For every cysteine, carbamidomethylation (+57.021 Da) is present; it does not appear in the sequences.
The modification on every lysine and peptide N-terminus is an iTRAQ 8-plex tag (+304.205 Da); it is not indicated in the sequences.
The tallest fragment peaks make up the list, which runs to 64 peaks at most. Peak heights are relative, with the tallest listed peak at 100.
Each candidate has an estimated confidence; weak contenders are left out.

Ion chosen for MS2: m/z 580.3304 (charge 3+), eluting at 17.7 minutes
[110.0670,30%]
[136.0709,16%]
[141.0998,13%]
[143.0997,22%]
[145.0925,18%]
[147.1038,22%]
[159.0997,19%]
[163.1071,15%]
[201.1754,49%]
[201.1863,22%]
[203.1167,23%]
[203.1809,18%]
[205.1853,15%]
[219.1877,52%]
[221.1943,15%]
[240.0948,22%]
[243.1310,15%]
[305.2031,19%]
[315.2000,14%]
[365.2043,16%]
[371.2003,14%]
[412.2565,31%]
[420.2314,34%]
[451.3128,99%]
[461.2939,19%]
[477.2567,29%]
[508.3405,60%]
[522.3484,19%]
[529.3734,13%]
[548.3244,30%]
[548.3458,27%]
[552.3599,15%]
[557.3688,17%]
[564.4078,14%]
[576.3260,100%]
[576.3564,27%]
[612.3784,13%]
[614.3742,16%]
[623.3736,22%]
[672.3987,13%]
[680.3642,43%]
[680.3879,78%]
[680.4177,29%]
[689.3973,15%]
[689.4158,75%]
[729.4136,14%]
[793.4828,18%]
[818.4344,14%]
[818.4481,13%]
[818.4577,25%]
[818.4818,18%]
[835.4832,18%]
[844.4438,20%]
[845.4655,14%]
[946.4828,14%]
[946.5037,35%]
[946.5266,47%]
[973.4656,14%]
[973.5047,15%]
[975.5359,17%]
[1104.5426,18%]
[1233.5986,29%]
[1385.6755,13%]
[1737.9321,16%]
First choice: DGVLEQIGN[Deamidated]GK
How sure: firm, 99%
Elemental formula: C61[13C]14H127N19[15N]2O25
Precursor error: -1.6 ppm
Cleavages seen: 10 of 10
Protein: Glyoxylate/succinic semialdehyde reductase (Ahy_A02g009788, A0A445EID0)
Organism: Arachis hypogaea
Observed mass: 1737.969 Da
Order taken from the database: none
Fragment assignments: b3+ at 576.3260, y1+ at 451.3128, y4+ at 680.3879, b4+ at 689.4158, y2+ at 508.3405, b6+ at 946.5037, b1+ at 420.2314, a3+ at 548.3244, b2+ at 477.2567, b5+ at 818.4577, y3+ at 623.3736, y5+ at 793.4828

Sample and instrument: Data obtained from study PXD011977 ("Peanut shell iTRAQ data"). Organism: Arachis hypogaea. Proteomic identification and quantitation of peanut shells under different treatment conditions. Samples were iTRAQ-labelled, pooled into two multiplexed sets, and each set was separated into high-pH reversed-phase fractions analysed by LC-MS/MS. Conditions of this sample: run type: fraction series; material: shell; extract: high-pH reversed-phase peptide fraction; itraq channels: mixed treatment conditions. The digestion used trypsin. The spectra were recorded on TripleTOF 5600.